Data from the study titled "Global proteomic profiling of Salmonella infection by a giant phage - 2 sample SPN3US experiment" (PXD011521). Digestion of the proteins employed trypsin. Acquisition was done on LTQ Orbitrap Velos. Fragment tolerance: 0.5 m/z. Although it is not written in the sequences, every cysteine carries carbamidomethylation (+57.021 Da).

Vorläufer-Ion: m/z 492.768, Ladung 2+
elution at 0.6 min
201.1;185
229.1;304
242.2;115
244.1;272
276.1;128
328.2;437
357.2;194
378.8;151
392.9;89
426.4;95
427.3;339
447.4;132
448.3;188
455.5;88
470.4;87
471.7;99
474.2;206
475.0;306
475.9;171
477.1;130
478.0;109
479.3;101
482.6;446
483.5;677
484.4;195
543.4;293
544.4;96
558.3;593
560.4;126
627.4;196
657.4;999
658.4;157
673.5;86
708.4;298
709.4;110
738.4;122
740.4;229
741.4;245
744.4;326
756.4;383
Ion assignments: {"244.1": "y2 +PK", "558.3": "y6", "657.4": "y7 +V", "756.4": "y8 +V", "378.8": "y8^2", "229.1": "b2 +DL", "328.2": "b3 +V", "427.3": "b4 +V", "741.4": "b8", "738.4": "y8-H2O", "201.1": "a2", "483.5": "precursor-H2O^2", "658.4": "y7 M+1"}
Leading candidate: DLVVGEGAPK
ID confidence: 99%
Runners-up: none
Chemical formula: C43H73N11O15 | Calculated mass: 983.5288 Da | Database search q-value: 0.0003 | Neutral mass: 983.521 Da | Residues the ladder does not order: D1-L2, G5-A8, P9-K10